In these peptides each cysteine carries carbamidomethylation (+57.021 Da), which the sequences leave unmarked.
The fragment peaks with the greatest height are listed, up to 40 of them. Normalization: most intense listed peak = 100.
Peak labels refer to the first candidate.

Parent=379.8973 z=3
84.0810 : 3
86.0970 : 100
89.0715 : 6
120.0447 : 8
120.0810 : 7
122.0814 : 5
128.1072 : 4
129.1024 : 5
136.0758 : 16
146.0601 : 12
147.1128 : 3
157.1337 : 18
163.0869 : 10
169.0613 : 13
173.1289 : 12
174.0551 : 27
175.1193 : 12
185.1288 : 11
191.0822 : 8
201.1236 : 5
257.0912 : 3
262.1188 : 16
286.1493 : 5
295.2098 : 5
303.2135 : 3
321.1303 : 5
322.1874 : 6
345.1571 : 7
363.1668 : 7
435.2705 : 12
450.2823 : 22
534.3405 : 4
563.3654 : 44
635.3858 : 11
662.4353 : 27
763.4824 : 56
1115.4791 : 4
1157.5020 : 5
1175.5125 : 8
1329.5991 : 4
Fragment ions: 84.0810 -> immonium K-NH3; 86.0970 -> immonium L/I; 120.0810 -> immonium F; 129.1024 -> y1-H2O; 147.1128 -> y1; 157.1337 -> a2; 173.1289 -> internal-TV-CO; 185.1288 -> b2; 201.1236 -> internal-TV; 262.1188 -> internal-AW[Trp->Kynurenin]; 303.2135 -> y2; 345.1571 -> internal-AW[Trp->Kynurenin]T-H2O; 363.1668 -> internal-AW[Trp->Kynurenin]T; 450.2823 -> y3; 563.3654 -> y4; 662.4353 -> y5; 763.4824 -> y6
Match: IAW[Trp->Kynurenin]TVLFRK
Reliability: fairly confident, 90%
Calculated monoisotopic mass: 1136.6706 Da
Mass error: -0.5 ppm
Bond coverage: 7 of 8
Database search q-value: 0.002
Observed mass: 1136.670 Da
Order not shown by the fragments: I1-A2

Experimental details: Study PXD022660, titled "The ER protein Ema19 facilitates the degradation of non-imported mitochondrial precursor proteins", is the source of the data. Species in the dataset: Chlamydomonas reinhardtii and Saccharomyces cerevisiae. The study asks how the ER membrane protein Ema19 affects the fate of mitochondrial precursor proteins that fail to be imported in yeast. Sample conditions: material: cell lysate; medium: full medium with 2% glucose; extract: GFP-Trap co-immunoprecipitation, on-bead tryptic digest. The peptides come from proteins digested with trypsin. MS used: Q Exactive HF. Note that fragments of known charge are reported as if singly charged.